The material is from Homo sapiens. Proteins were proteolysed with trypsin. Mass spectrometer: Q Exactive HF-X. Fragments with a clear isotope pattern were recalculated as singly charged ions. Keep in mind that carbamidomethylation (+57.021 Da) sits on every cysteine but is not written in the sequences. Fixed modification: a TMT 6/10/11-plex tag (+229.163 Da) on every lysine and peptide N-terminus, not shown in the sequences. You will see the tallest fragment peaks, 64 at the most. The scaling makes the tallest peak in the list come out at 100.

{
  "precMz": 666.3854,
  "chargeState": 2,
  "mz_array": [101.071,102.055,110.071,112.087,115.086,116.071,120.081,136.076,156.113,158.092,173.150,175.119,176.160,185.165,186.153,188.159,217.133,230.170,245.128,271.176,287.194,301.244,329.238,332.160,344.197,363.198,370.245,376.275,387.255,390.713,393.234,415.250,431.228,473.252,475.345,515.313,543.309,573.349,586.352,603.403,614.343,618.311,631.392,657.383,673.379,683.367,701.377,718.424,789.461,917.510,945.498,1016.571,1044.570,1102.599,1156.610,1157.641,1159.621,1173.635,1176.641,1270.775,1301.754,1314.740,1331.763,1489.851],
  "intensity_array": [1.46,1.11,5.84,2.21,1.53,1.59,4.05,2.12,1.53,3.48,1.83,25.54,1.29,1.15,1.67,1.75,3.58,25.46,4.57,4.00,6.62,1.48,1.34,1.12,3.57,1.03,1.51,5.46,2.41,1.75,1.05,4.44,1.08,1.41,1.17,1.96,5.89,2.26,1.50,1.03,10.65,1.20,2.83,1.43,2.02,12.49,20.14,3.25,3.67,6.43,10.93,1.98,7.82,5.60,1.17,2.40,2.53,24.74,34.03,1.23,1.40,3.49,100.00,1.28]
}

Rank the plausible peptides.
GQQASPFVLR 99%

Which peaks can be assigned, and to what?
parent+ at 1331.763 | y1+ at 175.119 | whole tag at 230.170 | b5+ at 701.377 | b5-H2O+ at 683.367 | b7+ at 945.498 | b4+ at 614.343 | b8+ at 1044.570 | b1+ at 287.194 | b3+ at 543.309 | b2+ at 415.250 | F immonium at 120.081 | y2-NH3+ at 271.176 | y7+ at 789.461 | PFV internal at 344.197 | y1-NH3+ at 158.092 | y6+ at 718.424 | y5+ at 631.392 | a2+ at 387.255 | b9+ at 1157.641 | R-NH3 immonium at 112.087 | a5+ at 673.379 | a8+ at 1016.571 | a3+ at 515.313 | y3-NH3+ at 370.245 | a4+ at 586.352 | Q immonium at 101.071 | parent-H2O++ at 657.383 | SPF internal at 332.160 | SPFV internal at 431.228

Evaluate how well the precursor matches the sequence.
m/z (calc) = 666.3853; error = +0.2 ppm.